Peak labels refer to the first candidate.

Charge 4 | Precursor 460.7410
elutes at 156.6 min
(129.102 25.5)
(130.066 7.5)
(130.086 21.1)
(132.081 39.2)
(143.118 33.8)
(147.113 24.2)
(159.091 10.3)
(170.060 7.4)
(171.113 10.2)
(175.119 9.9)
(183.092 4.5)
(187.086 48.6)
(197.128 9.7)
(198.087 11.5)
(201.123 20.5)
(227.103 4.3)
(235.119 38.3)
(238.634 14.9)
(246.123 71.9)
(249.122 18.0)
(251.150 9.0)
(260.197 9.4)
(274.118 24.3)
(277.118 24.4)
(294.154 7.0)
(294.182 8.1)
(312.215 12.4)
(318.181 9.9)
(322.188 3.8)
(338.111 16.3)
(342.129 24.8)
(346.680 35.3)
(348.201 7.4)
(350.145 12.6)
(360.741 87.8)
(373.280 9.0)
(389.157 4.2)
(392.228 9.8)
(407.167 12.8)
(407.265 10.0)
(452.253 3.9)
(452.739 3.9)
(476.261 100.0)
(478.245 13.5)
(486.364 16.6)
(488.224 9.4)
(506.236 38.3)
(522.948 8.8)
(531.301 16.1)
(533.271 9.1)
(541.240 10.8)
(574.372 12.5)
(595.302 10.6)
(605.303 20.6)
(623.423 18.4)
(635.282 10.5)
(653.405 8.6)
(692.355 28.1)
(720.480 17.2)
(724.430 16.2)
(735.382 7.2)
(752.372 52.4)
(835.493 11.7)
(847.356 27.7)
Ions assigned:
  129.102 y1-H2O
  130.086 y1-NH3
  147.113 y1
  159.091 imm(W)
  246.123 a2
  260.197 y2
  274.118 b2
  294.154 internal HGV
  312.215 y5++
  322.188 y8+++
  342.129 internal PED
  348.201 internal PHL
  350.145 internal PDH
  360.741 y6++
  373.280 y3
  407.167 internal PDHG
  452.253 y12+++
  486.364 y4
  506.236 internal PDHGV
  522.948 y14+++
  531.301 y9++
  574.372 internal PHLLL
  623.423 y5
  720.480 y6
  735.382 y13++
Rank 1: SWPDHGVPEDPHLLLK
Probability: 99%
Next best: nothing close
Modifications: none
Formula: C85H126N22O24
Theoretical neutral mass: 1838.9315 Da
Mass error: +1.8 ppm
Explained intensity: 41%
Bonds covered: 11 of 15
Organism: Homo sapiens

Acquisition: Organism(s): Homo sapiens. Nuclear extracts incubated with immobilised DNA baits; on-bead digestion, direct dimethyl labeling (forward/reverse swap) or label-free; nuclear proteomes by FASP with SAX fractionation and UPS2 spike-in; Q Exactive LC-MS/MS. Sample conditions: material: peripheral blood mononuclear cell nuclear extract; treatment: none (nuclear proteome); extract: nuclear extract, FASP digest; method: label-free, UPS2 spike-in. Fragmentation technique: HCD.